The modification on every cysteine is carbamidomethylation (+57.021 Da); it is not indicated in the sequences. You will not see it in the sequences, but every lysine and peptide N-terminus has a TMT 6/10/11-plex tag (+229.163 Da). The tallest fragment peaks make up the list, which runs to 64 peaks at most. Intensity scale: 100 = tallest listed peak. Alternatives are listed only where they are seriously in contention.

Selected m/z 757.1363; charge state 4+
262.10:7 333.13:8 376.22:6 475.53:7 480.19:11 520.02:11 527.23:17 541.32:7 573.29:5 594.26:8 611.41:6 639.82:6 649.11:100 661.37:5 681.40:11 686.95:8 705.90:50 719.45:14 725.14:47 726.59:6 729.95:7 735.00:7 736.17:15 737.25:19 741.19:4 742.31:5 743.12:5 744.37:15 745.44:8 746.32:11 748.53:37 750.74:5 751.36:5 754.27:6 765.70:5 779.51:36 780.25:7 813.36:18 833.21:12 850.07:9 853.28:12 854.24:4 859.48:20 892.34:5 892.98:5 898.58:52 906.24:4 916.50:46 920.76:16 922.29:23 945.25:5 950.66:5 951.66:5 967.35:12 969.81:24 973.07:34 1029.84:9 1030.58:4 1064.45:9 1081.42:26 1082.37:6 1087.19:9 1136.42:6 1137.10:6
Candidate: KFSTMPFLFCNINNVCNFASR 99%
Formula: C130[13C]8H211N33[15N]2O35S3
Bond coverage: 13 of 20
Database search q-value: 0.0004
Ion assignments: [(262.10, "y2"), (333.13, "y3"), (480.19, "y4"), (527.23, "b5++"), (541.32, "y9++"), (594.26, "y5"), (705.90, "b8++"), (735.00, "y12++"), (736.17, "y6-H2O"), (737.25, "y6-NH3"), (754.27, "y6"), (779.51, "b9++"), (853.28, "y7"), (854.24, "y7 M+1"), (859.48, "b10++"), (916.50, "b11++"), (967.35, "y8"), (973.07, "b12++"), (1029.84, "b13++"), (1064.45, "y9-NH3"), (1081.42, "y9"), (1082.37, "y9 M+1"), (1087.19, "b14++")]

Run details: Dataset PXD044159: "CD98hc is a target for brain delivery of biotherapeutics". The sample was obtained from Homo sapiens. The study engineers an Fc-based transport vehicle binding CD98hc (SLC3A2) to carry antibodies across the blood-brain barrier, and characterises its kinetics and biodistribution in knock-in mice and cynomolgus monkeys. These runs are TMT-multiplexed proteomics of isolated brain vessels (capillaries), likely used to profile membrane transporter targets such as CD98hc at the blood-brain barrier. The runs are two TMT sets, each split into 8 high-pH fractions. Peptides were generated by digestion with trypsin. Acquisition details: instrument Orbitrap Fusion, fragmentation CID. Fragment masses are of low resolution, good to about 0.5 m/z.